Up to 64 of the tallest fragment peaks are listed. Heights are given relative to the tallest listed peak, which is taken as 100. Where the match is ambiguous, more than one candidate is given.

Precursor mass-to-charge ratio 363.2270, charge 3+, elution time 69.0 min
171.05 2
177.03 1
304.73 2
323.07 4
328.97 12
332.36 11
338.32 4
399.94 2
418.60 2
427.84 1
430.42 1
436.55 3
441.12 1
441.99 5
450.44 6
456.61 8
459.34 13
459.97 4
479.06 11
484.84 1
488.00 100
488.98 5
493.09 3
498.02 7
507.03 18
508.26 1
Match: LGLRVKMLTG - firm, 99%
Chemical formula: C48H90N14O12S | Calculated monoisotopic mass: 1086.6583 Da | Backbone bonds with an ion: 4 of 9 | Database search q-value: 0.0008 | Observed mass: 1086.659 Da
Interpreted peaks: 450.44 y(8)-H2O(2+) | 456.61 b(8)(2+) | 459.34 y(8)(2+) | 479.06 y(9)-H2O(2+) | 488.00 y(9)(2+) | 507.03 b(9)(2+)

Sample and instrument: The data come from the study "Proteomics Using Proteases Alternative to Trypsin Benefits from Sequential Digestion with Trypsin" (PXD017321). The specimen is from Schizosaccharomyces pombe OY26. Conditions of this sample: strain: oy26; material: whole cell lysate; extract: in-gel digest with AspN. Proteins were subjected to digestion with Asp-N. Setup: LTQ Orbitrap Elite, CID. The fragment scans are low resolution (about ±0.5 m/z).